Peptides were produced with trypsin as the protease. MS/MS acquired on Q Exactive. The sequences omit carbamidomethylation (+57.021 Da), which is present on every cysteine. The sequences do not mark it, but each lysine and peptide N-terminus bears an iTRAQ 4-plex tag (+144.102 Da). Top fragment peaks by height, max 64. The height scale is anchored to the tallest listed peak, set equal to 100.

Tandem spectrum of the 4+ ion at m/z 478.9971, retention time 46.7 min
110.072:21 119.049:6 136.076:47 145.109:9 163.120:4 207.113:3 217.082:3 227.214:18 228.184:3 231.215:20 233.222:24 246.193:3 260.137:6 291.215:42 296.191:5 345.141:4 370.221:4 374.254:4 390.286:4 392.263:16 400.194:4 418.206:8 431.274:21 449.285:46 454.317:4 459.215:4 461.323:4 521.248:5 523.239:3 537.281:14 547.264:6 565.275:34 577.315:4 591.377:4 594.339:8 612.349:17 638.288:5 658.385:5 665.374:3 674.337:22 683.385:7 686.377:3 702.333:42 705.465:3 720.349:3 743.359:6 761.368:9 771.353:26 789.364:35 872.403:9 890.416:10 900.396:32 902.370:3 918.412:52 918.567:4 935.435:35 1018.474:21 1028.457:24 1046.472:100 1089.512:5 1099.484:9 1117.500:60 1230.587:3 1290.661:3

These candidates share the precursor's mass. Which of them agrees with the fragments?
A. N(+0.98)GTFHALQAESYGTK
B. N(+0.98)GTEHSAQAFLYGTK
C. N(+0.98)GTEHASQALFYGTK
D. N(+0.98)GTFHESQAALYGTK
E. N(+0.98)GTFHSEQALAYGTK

Candidate E, N(+0.98)GTFHSEQALAYGTK. Matched ions (b and y): 9 for A, 9 for B, 8 for C, 12 for D and 14 for E.

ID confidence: near certain, 99%
Explained peaks:
mz,ion
110.072,immonium H
136.076,immonium Y
145.109,whole tag
217.082,int SE
260.137,b1
291.215,y1
345.141,int SEQ
374.254,y2-H2O
392.263,y2
400.194,b3-H2O
418.206,b3
431.274,y3-H2O
449.285,y3
537.281,a4
547.264,b4-H2O
565.275,b4
594.339,y4-H2O
612.349,y4
665.374,y5-H2O
674.337,a5
683.385,y5
702.333,b5
761.368,a6
771.353,b6-H2O
789.364,b6
890.416,a7
900.396,b7-H2O
918.412,b7
1018.474,a8
1028.457,b8-H2O
1046.472,b8
1089.512,a9
1099.484,b9-H2O
1117.500,b9
1230.587,b10